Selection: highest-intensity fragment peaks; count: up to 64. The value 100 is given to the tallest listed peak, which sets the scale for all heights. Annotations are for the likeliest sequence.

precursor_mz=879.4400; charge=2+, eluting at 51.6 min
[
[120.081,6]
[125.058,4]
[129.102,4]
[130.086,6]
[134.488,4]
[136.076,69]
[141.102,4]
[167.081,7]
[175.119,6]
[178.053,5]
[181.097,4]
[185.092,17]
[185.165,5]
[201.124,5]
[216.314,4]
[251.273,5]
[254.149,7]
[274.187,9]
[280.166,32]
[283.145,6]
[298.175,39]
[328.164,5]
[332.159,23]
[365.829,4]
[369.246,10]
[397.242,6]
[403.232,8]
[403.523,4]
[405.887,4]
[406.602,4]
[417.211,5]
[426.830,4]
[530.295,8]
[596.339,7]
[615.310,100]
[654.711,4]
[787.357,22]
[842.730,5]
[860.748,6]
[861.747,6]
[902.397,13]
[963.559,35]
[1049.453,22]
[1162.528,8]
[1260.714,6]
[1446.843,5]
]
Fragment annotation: Imm-F 120.081, b2-H2O 167.081, y1 175.119, b2 185.092, int(SL) 201.124, y2 274.187, b3-H2O 280.166, b3 298.175, a4 369.246, b4 397.242, y3 403.232, b6 596.339, y5 615.310, y7 787.357, y9 1049.453, y10 1162.528
First choice: PSLVQAIFN[Deamidated]GDPDEVR [99%]
Modifications: deamidation on N9; Calculated monoisotopic mass: 1756.8632 Da; Mass error: +1.3 ppm; Explained intensity: 53%; Bonds covered: 10 of 15

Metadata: The biological material was derived from Homo sapiens. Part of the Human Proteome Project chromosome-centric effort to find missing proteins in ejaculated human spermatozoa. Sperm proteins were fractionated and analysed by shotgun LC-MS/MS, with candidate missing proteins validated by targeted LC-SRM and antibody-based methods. Sample conditions: material: ejaculated spermatozoa. Frag. method: HCD.